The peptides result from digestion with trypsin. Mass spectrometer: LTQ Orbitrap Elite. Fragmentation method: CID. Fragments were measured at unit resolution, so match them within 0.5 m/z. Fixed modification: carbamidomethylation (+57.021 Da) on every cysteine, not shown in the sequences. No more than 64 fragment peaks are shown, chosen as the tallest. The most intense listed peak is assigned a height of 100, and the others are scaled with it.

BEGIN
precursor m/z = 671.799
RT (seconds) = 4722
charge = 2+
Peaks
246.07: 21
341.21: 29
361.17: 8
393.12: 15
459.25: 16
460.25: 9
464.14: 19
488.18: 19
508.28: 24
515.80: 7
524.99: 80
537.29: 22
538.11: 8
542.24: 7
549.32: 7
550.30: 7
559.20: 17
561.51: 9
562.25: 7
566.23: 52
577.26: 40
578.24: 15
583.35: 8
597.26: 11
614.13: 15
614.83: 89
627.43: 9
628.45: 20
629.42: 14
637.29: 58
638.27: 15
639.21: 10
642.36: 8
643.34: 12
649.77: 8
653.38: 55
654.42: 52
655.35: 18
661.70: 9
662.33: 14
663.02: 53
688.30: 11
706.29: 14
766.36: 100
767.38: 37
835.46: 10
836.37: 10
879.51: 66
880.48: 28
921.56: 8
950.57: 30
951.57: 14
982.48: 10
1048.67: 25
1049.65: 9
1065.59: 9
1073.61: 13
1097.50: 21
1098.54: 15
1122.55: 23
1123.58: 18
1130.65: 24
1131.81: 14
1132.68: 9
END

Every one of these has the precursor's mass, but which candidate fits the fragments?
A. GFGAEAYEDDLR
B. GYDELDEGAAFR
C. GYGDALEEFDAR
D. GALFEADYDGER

C, namely GYGDALEEFDAR. The matched b and y ions number 1 for A, 8 for B, 18 for C and 4 for D.

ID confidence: 99%
Annotated peaks: 246.07 -> y2, 361.17 -> y3, 393.12 -> b4, 464.14 -> b5, 508.28 -> y4, 549.32 -> a6, 559.20 -> b6-H2O, 562.25 -> y10^2, 577.26 -> b6, 578.24 -> b6 M+1, 637.29 -> y5, 638.27 -> y5 M+1, 643.34 -> y11^2, 663.02 -> precursor-H2O^2, 688.30 -> b7-H2O, 706.29 -> b7, 766.36 -> y6, 767.38 -> y6 M+1, 835.46 -> b8, 879.51 -> y7, 880.48 -> y7 M+1, 950.57 -> y8, 951.57 -> y8 M+1, 982.48 -> b9, 1065.59 -> y9, 1097.50 -> b10, 1098.54 -> b10 M+1, 1122.55 -> y10, 1123.58 -> y10 M+1